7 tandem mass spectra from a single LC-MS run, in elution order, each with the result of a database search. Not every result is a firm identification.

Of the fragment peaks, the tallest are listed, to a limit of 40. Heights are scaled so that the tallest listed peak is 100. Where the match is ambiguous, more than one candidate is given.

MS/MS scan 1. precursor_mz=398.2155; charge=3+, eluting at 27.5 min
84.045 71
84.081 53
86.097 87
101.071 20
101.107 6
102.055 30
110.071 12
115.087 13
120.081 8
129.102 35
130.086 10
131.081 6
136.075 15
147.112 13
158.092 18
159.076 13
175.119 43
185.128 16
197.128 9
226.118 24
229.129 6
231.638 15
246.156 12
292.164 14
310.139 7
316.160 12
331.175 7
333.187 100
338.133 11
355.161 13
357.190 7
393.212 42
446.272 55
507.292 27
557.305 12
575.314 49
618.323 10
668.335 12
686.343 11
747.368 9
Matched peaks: {"imm E-H2O": 84.045, "imm K-NH3": 84.081, "imm L/I": 86.097, "imm Q": 101.071, "a1": 101.107, "imm E": 102.055, "internal SA-CO": 131.081, "imm Y": 136.075, "y1-NH3": 158.092, "internal SA": 159.076, "y1": 175.119, "internal PQ": 226.118, "y2-NH3": 229.129, "y2": 246.156, "b2": 292.164, "y3-NH3": 316.160, "y3": 333.187, "internal PQE": 355.161, "b3": 393.212, "y4": 446.272, "y5-H2O": 557.305, "y5": 575.314, "b5": 618.323, "y6-NH3": 686.343, "b6": 747.368}
First choice: KYTPQEISAR
Reliability: 99%
Mass error: -0.1 ppm
Order not fixed by the main ion series: K1-Y2, P4-Q5

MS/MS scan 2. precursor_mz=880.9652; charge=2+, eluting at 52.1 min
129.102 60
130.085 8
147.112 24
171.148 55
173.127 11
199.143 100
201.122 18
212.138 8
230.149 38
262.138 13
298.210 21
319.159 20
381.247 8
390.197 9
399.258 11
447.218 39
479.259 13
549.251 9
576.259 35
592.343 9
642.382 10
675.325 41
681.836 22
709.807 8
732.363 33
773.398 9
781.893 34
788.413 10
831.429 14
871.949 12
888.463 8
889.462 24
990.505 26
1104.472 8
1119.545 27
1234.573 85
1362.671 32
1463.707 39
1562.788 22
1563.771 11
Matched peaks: {"y1-H2O": 129.102, "y1-NH3": 130.085, "y1": 147.112, "a2": 171.148, "internal VT-CO": 173.127, "b2": 199.143, "internal VT": 201.122, "internal TK-H2O": 212.138, "internal TK": 230.149, "y2": 262.138, "b3": 298.210, "y3": 319.159, "b4-H2O": 381.247, "y4": 390.197, "b4": 399.258, "y5": 447.218, "y6": 576.259, "b6": 642.382, "y7": 675.325, "y13(2+)": 681.836, "y14(2+)": 732.363, "y15(2+)": 781.893, "y8": 788.413, "y16(2+)": 831.429, "precursor-H2O(2+)": 871.949, "y9": 889.462, "y10": 990.505, "y11": 1119.545, "y12": 1234.573, "y13": 1362.671, "y14": 1463.707, "y15": 1562.788}
First choice: VVVTKDETTLVEGAGDK
Reliability: 50%
Next best: VVVTKDETTIVEGAGDK (prob. 50%)
Leucine and isoleucine cannot be told apart here.

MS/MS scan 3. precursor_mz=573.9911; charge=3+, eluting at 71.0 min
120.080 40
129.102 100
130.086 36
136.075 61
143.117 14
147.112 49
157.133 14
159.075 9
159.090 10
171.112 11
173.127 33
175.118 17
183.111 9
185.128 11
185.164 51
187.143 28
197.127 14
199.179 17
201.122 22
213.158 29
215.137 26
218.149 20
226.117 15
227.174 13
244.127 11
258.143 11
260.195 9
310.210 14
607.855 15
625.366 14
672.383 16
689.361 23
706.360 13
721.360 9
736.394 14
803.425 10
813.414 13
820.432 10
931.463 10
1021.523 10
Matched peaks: {"y1-H2O": 129.102, "y1-NH3": 130.086, "y1": 147.112, "a2": 185.164, "y2-NH3": 201.122, "b2": 213.158, "y2": 218.149, "y7-CH4SO": 625.366, "y7": 689.361}
First choice: VIIAGAGGAAHLPGM[+15.9949]VAAK
Reliability: 60%
Next best: something unlisted (prob. 40%)

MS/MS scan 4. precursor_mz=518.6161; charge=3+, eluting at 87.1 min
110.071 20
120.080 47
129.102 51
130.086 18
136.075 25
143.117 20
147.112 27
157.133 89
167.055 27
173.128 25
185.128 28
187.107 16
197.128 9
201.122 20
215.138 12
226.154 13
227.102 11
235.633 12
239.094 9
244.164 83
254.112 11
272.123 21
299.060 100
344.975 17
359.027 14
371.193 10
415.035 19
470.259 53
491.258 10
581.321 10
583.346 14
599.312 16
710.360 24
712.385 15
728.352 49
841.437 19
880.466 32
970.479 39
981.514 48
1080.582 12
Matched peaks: {"imm F": 120.080, "y1-H2O": 129.102, "y1-NH3": 130.086, "y1": 147.112, "a2": 157.133, "b2": 185.128, "a3": 244.164, "y8(2+)": 491.258, "y4": 581.321, "y5": 710.360, "y7": 880.466, "y8": 981.514, "y9": 1080.582}
First choice: ALSTTVTGIEMFRK
Reliability: 99%
Mass error: -1.2 ppm
Order not fixed by the main ion series: A1-L2, S3-T5, G8-I9, M11-R13

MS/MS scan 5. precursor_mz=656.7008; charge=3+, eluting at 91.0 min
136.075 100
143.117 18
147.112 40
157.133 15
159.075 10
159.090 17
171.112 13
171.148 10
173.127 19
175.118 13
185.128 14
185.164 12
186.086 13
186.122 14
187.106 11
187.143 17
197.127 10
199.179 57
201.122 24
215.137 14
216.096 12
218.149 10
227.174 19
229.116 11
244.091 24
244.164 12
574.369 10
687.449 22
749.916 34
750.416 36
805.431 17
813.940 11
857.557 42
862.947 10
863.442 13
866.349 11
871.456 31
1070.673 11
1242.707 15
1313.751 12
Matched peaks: {"internal GI-CO": 143.117, "y1": 147.112, "internal GT": 159.075, "internal GI": 171.112, "internal QG": 186.086, "a2": 199.179, "internal LD-CO": 201.122, "internal DQ-CO": 216.096, "b2": 227.174, "internal LD": 229.116, "internal DQ": 244.091, "y5": 574.369, "y6": 687.449, "y15(2+)": 749.916, "y15(2+) M+1": 750.416, "y16-NH3(2+)": 805.431, "y16(2+)": 813.940, "y8": 857.557, "y17-NH3(2+)": 862.947, "y17-NH3(2+) M+1": 863.442, "y17(2+)": 871.456, "y10": 1070.673, "y12": 1242.707, "y13": 1313.751}
First choice: LLDQGQAGDNVGILLRGTK
Reliability: 99%
Mass error: +0.3 ppm
Order not fixed by the main ion series: G5-Q6, G8-D9, N10-V11, G12-I13, L15-T18

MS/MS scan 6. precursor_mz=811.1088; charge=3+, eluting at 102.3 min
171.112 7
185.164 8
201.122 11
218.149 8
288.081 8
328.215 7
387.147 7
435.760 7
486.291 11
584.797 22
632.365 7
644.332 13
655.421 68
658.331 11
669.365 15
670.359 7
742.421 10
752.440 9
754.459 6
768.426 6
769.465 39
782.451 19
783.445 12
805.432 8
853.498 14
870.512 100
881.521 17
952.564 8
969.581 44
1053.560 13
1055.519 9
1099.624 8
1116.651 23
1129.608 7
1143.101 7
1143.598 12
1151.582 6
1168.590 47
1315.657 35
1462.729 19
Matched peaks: {"b2": 171.112, "y2-NH3": 201.122, "y2": 218.149, "internal GDD": 288.081, "y6(2+)": 328.215, "internal VGDD": 387.147, "y8(2+)": 435.760, "b11(2+)": 584.797, "y11(2+)": 632.365, "y6": 655.421, "b12(2+)": 658.331, "b6": 669.365, "y7-NH3": 752.440, "y7": 769.465, "b7": 782.451, "precursor-NH3(3+)": 805.432, "y8": 870.512, "b8": 881.521, "y9": 969.581, "b10": 1053.560, "y10-NH3": 1099.624, "y10": 1116.651, "b21(2+)": 1143.101, "b21(2+) M+1": 1143.598, "b11": 1168.590, "b12": 1315.657, "b13": 1462.729}
First choice: IGDRVQIVGDDFFVTNPARLAK
Reliability: 99%
Mass error: +1.1 ppm
Order not fixed by the main ion series: I1-G2, D3-Q6, G9-D10, P17-L20

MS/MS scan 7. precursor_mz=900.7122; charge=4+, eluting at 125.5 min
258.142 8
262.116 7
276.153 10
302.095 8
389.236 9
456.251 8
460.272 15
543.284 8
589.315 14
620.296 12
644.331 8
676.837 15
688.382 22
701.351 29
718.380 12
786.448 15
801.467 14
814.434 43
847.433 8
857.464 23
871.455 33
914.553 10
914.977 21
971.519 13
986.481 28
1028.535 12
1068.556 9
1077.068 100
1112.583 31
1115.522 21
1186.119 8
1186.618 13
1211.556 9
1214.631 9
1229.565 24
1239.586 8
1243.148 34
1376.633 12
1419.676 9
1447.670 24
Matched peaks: {"y2-H2O": 258.142, "internal GGF": 262.116, "y2": 276.153, "internal GDE": 302.095, "y3": 389.236, "b4": 456.251, "y4": 460.272, "b5": 543.284, "y5": 589.315, "b6": 644.331, "y6": 688.382, "b7": 701.351, "y19(3+)": 718.380, "y7": 801.467, "b8": 814.434, "y15(2+)": 857.464, "b9": 871.455, "y8": 914.553, "y16(2+)": 914.977, "y17(2+)": 971.519, "b10": 986.481, "y18(2+)": 1028.535, "y19-NH3(2+)": 1068.556, "y19(2+)": 1077.068, "y20(2+)": 1112.583, "b11": 1115.522, "y21(2+)": 1186.119, "y21(2+) M+1": 1186.618, "b13-H2O": 1211.556, "y22(2+)": 1214.631, "b13": 1229.565, "y23(2+)": 1243.148, "b14": 1376.633, "a15": 1419.676, "b15": 1447.670}
First choice: ERGLSTGLGDEGGFAPNLDSNREALELIVEAIEK
Reliability: 99%
Mass error: +2.3 ppm
Order not fixed by the main ion series: E1-L4, S20-E26, E33-K34

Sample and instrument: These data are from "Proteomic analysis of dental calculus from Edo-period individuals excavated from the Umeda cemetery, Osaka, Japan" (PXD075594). Palaeoproteomic analysis of dental calculus from premodern commoners buried in an urban cemetery, used to identify dietary proteins and assess the accessibility of food items. Calculus from each individual was extracted separately, and EDTA and pellet fractions were analysed by LC-MS/MS alongside bone collagen stable isotope analysis. Calculus (<10 mg) decalcified with EDTA (Tryps-IN protocol); EDTA supernatant and washed pellet fractions digested with trypsin and Lys-C, C18 StageTip cleanup; LC-MS/MS on Orbitrap Q Exactive Plus. Digestion of the proteins employed trypsin. The fragmentation method was HCD, and the measurements were made on Q Exactive Plus.